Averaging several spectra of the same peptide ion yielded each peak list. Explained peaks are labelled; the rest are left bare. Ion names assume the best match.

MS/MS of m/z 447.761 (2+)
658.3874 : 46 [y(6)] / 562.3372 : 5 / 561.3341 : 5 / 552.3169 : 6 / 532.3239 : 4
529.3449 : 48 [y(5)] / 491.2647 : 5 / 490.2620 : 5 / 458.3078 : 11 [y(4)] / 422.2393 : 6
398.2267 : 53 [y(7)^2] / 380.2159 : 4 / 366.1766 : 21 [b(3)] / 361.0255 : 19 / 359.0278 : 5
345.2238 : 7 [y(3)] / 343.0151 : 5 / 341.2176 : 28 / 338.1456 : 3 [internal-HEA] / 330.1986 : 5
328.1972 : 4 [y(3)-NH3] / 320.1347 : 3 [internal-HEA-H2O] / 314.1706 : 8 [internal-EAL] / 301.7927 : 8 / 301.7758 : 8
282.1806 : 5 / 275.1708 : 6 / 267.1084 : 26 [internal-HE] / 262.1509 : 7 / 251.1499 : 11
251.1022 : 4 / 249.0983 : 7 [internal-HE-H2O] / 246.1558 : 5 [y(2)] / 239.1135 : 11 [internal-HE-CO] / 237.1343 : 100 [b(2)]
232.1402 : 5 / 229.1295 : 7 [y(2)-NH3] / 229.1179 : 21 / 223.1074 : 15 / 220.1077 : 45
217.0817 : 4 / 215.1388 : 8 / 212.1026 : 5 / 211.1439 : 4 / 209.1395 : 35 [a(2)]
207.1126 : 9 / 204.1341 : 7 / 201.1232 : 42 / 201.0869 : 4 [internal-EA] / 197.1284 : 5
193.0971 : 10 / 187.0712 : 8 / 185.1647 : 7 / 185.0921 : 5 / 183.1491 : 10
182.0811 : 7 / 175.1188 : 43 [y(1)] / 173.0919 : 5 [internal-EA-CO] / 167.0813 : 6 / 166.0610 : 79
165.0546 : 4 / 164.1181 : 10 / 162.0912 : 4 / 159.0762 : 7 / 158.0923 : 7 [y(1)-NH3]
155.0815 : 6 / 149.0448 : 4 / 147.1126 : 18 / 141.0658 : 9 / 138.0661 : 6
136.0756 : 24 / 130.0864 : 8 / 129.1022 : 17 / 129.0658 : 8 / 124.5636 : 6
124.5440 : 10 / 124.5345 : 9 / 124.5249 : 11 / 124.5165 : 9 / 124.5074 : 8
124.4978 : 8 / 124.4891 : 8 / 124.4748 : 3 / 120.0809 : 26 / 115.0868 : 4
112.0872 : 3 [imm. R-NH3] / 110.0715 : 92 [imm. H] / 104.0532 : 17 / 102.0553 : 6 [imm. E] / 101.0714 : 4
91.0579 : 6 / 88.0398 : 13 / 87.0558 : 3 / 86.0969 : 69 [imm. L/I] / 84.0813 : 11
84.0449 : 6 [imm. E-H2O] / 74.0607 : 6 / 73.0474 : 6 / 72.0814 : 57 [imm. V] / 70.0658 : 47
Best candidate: VHEALVAR (confidence 0.99)
Modifications: none
Molecular formula: C39H67N13O11
Protein: GTP cyclohydrolase 1 (folE, P0A6T5)

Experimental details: The origin of the sample is Escherichia coli. The data were collected using HCD fragmentation.